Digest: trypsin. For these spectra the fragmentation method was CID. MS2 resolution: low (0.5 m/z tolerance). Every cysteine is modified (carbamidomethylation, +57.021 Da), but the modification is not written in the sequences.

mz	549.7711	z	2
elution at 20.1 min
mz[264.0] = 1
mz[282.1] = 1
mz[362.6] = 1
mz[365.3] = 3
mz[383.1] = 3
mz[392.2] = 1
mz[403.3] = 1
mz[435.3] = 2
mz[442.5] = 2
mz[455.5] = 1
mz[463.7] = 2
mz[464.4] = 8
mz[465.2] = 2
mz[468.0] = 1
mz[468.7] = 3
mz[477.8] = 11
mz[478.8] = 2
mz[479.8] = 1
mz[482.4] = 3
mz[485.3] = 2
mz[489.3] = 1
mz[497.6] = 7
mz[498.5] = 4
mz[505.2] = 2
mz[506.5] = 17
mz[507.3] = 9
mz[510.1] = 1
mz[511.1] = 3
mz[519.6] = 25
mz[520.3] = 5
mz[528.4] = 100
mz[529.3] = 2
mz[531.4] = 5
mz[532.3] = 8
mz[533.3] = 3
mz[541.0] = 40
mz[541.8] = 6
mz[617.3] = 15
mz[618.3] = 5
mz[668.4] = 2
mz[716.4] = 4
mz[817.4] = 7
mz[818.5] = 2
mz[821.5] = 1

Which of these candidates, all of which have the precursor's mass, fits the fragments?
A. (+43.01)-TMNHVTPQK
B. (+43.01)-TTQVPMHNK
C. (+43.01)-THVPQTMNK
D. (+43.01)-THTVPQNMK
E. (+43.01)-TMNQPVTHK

Which one? D, (+43.01)-THTVPQNMK.

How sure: high
Fragment annotation: precursor-18^2 (541.0), y5 (617.3), y8^2 (477.8), b4-18 (464.4), y7 (817.4), y5 M+1 (618.3), y6 (716.4), b3-18 (365.3), b4 (482.4), b3 (383.1), y7 M+1 (818.5), b4-18 M+1 (465.2)